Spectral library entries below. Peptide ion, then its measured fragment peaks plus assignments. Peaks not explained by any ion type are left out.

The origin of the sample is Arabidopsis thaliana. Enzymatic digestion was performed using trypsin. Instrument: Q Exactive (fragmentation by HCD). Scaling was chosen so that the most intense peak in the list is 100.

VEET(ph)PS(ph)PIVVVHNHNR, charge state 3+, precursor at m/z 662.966
201.123 75 a2
229.118 93 b2
339.165 15 y5²⁺
358.161 15 b3
438.233 19 y7²⁺
441.198 48 b4-H3PO4
487.768 10 y8²⁺
540.264 18 y4
592.836 50 y10²⁺
627.348 12 y11-H3PO4²⁺
630.308 100 precursor-H3PO4³⁺
675.873 84 y12-H3PO4²⁺
677.322 33 y5
724.862 73 y12²⁺
766.380 30 y13-H3PO4²⁺
776.392 27 y6
830.902 17 y14-H3PO4²⁺
870.887 12 y14-H2O²⁺
871.388 15 y14-H2O²⁺ iso1
875.461 27 y7
879.891 16 y14²⁺
974.529 16 y8
Est. probability: 0.99

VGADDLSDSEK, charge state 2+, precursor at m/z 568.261
129.102 33 a2
130.087 8 y1-NH3
157.097 48 b2
258.145 7 y2-H2O
302.099 8 internal ADD
363.187 10 y3
440.178 8 b5-H2O
565.248 31 y5
678.333 20 y6
793.358 27 y7
908.389 39 y8
979.425 28 y9
1036.443 100 y10
Est. probability: 0.99

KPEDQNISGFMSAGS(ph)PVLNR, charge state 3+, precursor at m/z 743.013
175.119 23 y1
289.162 25 y2
299.688 22 y5²⁺
362.709 29 y7-H3PO4²⁺
402.247 21 y3
441.743 14 y9-H3PO4²⁺
490.733 18 y9²⁺
556.253 19 y10²⁺
558.770 14 b10²⁺
559.272 17 b10²⁺ iso1
598.367 100 y5
667.807 19 b12²⁺
710.354 20 precursor-H3PO4³⁺
712.325 33 b6
724.412 75 y7-H3PO4
737.016 15 precursor-H2O³⁺
766.348 13 b15-H3PO4²⁺
795.451 32 y8-H3PO4
822.389 78 y7
825.412 27 b7
882.479 71 y9-H3PO4
893.418 30 y8
912.448 19 b8
969.464 58 b9
980.459 65 y9
1013.519 15 y10-H3PO4
1111.494 24 y10
1116.533 84 b10
1247.574 32 b11
Est. probability: 0.99